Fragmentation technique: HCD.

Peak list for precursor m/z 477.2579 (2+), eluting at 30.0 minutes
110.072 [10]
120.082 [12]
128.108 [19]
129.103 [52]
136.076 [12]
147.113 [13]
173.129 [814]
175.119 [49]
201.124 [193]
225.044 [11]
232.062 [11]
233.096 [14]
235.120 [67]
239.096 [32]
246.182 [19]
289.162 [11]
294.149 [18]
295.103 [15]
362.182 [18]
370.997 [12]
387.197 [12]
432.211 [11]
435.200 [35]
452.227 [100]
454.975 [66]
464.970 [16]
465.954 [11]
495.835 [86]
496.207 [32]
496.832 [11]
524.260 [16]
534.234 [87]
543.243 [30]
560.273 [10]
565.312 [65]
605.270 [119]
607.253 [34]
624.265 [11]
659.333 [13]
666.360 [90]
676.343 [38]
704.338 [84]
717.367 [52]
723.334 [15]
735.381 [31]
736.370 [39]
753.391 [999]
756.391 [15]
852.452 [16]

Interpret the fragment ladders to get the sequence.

The precursor ion at m/z 477.2579 carries charge 2+, so its neutral mass is 952.501 Da.

y ladder from the C-terminus, baseline water + proton = 19.018:
y1 175.119: +156.101 = R
y2 289.162: +114.043 = N
y3 452.227: +163.065 = Y
y4 565.312: +113.085 = L/I
y5 666.360: +101.048 = T
y6 753.391: +87.031 = S
y7 852.452: +99.061 = V
Remaining mass between the last y ion and MH+: 101.06 = T

The peptide TVSTLYNR is the match, with a theoretical mass of 952.498 Da. These steps cannot tell L from I.

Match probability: 99%
Fragment ions: 136.076 = imm(Y), 173.129 = a2, 175.119 = y1, 201.124 = b2, 289.162 = y2, 435.200 = y3-NH3, 452.227 = y3, 565.312 = y4, 666.360 = y5, 735.381 = y6-H2O, 736.370 = y6-NH3, 753.391 = y6, 852.452 = y7